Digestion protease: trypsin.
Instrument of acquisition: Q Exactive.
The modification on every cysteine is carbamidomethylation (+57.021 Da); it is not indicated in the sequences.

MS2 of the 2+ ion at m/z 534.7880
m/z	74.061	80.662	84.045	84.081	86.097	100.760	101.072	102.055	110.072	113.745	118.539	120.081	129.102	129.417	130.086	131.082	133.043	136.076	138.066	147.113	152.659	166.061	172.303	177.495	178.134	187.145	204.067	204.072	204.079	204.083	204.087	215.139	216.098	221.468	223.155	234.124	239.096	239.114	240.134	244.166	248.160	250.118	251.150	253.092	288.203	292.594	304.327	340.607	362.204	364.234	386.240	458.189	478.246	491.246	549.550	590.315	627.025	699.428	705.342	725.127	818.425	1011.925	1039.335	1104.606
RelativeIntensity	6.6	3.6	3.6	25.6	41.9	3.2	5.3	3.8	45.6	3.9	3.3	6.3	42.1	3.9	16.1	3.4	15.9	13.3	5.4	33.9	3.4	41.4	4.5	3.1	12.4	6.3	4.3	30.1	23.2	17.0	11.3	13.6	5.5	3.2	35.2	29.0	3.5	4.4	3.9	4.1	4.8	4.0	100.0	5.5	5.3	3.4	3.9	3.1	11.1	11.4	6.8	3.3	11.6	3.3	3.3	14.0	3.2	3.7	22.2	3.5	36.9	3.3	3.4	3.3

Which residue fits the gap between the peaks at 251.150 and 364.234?
Here the gap is 113.084, a match for leucine or isoleucine (L/I) with its residue mass of 113.084.

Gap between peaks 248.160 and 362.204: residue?
Observed 114.044, residue mass 114.043, matched to asparagine (N).

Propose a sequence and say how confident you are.
LHIDVENTK
Confidence: 0.99

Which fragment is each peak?
Imm-T 74.061, Imm-E-H2O 84.045, Imm-K-NH3 84.081, Imm-L/I 86.097, Imm-E 102.055, Imm-H 110.072, y1-H2O 129.102, y1-NH3 130.086, y1 147.113, NT internal 216.098, a2 223.155, b4^2 240.134, y2 248.160, b2 251.150, y3 362.204, b3 364.234, DVEN internal 458.189, y8^2 478.246, y4 491.246, y5 590.315, y6 705.342, y7 818.425